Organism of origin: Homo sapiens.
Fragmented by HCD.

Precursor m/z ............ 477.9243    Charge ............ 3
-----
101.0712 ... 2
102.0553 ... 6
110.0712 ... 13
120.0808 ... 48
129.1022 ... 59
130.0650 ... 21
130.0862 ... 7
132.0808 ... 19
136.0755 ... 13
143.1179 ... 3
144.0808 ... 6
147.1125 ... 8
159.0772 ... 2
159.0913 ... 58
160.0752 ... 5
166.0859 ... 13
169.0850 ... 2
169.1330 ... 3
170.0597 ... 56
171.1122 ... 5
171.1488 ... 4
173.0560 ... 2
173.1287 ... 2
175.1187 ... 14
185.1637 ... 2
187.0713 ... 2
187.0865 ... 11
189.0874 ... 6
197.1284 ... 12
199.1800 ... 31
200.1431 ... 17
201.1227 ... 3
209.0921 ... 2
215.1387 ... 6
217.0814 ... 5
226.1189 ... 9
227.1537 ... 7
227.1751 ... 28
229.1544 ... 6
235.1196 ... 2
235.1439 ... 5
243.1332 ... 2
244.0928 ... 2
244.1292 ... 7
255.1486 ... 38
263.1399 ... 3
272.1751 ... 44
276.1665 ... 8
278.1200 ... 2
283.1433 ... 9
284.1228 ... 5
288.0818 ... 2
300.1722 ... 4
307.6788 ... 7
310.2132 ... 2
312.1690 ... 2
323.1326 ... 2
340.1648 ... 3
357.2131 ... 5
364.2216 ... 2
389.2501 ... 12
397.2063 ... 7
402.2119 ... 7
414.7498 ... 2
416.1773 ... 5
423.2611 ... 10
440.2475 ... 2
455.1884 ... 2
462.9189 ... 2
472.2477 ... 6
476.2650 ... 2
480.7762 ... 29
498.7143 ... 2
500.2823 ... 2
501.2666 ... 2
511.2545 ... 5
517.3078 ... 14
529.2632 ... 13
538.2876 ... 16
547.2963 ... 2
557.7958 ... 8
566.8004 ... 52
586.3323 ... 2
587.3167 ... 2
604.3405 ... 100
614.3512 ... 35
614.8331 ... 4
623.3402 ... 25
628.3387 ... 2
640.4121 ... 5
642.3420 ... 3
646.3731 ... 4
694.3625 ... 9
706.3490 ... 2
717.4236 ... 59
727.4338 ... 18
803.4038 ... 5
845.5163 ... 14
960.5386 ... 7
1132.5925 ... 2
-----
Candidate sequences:
1) WLGN(+0.98)DKISQLTR (almost certain)
PTMs: deamidation on N4; Share of listed intensity explained: 47%; Source protein: Fibrinogen beta chain (FGB, P02675); Protein's organism: Homo sapiens; Measured neutral mass: 1430.751 Da
Annotated peaks: 101.07 is immonium Q, 143.12 is LG-28 internal, 159.09 is immonium W, 171.11 is LG internal, 173.06 is GN(+0.98) internal, 173.13 is IS-28 internal, 175.12 is y1, 197.13 is LT-18 internal, 201.12 is IS internal, 215.14 is LT internal, 244.13 is DK internal, 272.18 is a2, 276.17 is y2, 288.08 is GN(+0.98)D internal, 300.17 is b2, 357.21 is DKI internal, 389.25 is y3, 414.75 is y7-17^2+, 416.18 is GN(+0.98)DK internal, 423.26 is y7^2+, 455.19 is b4-17, 472.25 is p-17^3+, 480.78 is y8^2+, 500.28 is y4-17, 517.31 is y4, 538.29 is y9^2+, 557.80 is y10-18^2+, 566.80 is y10^2+, 586.33 is y5-18, 587.32 is y5-17, 604.34 is y5, 614.83 is y11-17^2+, 623.34 is y11^2+, 717.42 is y6, 845.52 is y7, 960.54 is y8, 1132.59 is y10